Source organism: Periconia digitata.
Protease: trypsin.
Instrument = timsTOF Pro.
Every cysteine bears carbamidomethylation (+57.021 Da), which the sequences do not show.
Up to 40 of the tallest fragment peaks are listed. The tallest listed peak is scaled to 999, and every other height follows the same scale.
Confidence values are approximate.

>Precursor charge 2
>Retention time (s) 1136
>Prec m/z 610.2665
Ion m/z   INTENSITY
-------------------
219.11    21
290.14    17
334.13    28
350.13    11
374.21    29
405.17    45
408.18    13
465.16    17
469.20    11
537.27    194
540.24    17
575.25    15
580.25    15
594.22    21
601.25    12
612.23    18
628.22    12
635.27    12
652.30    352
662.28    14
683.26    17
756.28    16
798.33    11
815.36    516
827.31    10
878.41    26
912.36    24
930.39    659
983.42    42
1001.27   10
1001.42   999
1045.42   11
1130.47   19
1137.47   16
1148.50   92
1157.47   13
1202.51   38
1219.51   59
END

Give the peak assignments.
374.21,y(3)
537.27,y(4)
652.30,y(5)
815.36,y(6)
408.18,y(6)(2+)
930.39,y(7)
1001.42,y(8)
1148.50,y(9)
219.11,b(2)
290.14,b(3)
405.17,b(4)
683.26,b(6)
1045.42,b(9)
635.27,y(5)-17
798.33,y(6)-17
912.36,y(7)-18
983.42,y(8)-18
1130.47,y(9)-18
601.25,precursor-18(2+)
350.13,ADY internal
465.16,ADYD internal

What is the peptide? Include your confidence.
{"AFADYDYQAR": "confident"}

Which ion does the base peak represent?
The peak at m/z 1001.42 is assigned to y(8), which represents the last 8 residues (ADYDYQAR), charge 1+.

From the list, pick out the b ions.
b2, b3, b4, b6 and b9.

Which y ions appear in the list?
y3, y4, y5, y6, y7, y8 and y9.